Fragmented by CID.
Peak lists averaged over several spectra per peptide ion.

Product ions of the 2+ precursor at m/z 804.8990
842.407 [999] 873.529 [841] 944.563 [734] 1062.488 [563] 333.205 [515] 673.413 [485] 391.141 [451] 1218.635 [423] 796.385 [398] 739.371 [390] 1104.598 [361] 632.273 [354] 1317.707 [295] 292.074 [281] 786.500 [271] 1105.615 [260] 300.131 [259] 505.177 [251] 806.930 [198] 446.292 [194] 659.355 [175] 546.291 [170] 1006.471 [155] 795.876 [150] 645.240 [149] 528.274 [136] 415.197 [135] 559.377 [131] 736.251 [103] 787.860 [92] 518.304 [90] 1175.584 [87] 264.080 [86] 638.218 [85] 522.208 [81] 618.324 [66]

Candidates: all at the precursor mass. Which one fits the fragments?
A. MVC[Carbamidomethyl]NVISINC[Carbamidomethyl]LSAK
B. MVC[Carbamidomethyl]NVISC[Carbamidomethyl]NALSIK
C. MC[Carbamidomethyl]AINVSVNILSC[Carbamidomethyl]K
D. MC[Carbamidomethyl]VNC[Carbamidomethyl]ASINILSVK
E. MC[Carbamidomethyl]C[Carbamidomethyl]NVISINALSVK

Answer: D

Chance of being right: 0.99
What each peak is: 873.529 (y8), 944.563 (y9), 333.205 (y3), 673.413 (y6), 391.141 (b3), 1218.635 (y11), 796.385 (parent-NH3^2), 739.371 (y13^2), 1104.598 (y10), 1317.707 (y12), 292.074 (b2), 786.500 (y7), 1105.615 (y10 isotope), 505.177 (b4), 446.292 (y4), 659.355 (y12^2), 795.876 (parent-H2O^2), 559.377 (y5), 736.251 (b6), 264.080 (a2)